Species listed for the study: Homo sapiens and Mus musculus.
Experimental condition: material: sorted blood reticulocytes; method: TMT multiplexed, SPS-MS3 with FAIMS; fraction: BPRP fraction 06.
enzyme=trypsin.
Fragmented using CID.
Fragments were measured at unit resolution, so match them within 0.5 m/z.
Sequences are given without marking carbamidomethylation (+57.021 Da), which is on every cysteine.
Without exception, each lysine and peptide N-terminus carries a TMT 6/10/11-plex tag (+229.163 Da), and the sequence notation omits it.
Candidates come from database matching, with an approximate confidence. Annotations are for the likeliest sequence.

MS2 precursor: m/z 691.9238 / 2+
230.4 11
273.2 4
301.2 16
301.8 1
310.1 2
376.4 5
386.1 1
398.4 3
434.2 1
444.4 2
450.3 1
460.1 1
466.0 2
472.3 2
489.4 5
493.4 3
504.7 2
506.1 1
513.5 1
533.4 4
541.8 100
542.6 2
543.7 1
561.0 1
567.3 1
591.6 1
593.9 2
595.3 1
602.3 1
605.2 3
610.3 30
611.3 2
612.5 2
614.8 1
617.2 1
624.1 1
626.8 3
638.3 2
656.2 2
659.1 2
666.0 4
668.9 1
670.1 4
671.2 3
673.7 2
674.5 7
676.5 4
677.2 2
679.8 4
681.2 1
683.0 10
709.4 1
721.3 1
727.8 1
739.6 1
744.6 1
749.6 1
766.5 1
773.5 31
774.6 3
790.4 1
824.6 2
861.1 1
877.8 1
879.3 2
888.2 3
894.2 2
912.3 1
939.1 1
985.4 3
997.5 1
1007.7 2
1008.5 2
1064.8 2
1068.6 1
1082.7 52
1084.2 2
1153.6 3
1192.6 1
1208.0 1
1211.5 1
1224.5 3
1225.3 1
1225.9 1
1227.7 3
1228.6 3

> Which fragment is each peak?
- 273.2: a1
- 301.2: b1
- 376.4: y1
- 489.4: y2
- 493.4: y7++
- 541.8: y8++
- 610.3: b4
- 611.3: b4 13C
- 674.5: y4
- 683.0: precursor-H2O++
- 773.5: y5
- 774.6: y5 13C
- 1007.7: b8
- 1082.7: y8

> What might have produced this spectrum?
APPDVGQLK
Estimated confidence: almost certain
Also possible: none in contention